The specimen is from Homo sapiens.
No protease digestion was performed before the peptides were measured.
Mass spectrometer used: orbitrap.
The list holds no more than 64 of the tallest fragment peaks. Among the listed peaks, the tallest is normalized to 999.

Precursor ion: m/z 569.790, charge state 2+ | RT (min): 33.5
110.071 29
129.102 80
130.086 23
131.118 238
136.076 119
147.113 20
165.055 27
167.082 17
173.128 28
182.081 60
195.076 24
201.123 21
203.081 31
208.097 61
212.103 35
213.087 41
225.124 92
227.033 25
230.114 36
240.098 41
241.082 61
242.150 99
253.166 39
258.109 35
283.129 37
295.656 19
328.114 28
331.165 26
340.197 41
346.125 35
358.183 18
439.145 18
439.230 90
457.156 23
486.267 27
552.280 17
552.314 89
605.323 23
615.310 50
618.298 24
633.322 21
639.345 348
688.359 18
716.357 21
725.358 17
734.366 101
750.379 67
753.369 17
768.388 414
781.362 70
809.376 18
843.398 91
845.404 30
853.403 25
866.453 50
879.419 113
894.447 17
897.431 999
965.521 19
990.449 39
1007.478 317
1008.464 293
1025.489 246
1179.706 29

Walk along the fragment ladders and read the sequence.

The precursor ion at m/z 569.790 carries charge 2+, so its neutral mass is 1137.565 Da.

y ladder, starting at 19.018 for water plus a proton, read from the C-terminus:
y1 182.081: +163.063 = Y
y2 283.129: +101.048 = T
y3 439.230: +156.101 = R
y4 552.314: +113.084 = L/I
y5 639.345: +87.031 = S
y6 768.388: +129.043 = E
y7 897.431: +129.043 = E
y8 1025.489: +128.058 = Q
Step from the last y ion to MH+: 113.08 = L/I

Record: peptide IQEESLRTY, matched; mass 1137.567 Da, calculated. The masses do not tell L from I, so that choice is not read from the ladders.

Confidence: 0.99
Ions assigned:
897.431 y7
768.388 y6
639.345 y5
1007.478 y8-18
1008.464 y8-17
1025.489 y8
136.076 imm Y
879.419 y7-18
242.150 b2
225.124 b2-17
439.230 y3
552.314 y4
750.379 y6-18
182.081 y1
240.098 int(QE-18)
283.129 y2
230.114 int(QE-28)
258.109 int(QE)
346.125 int(EES)
328.114 int(EES-18)
173.128 int(SL-28)
486.267 int(ESLR)
201.123 int(SL)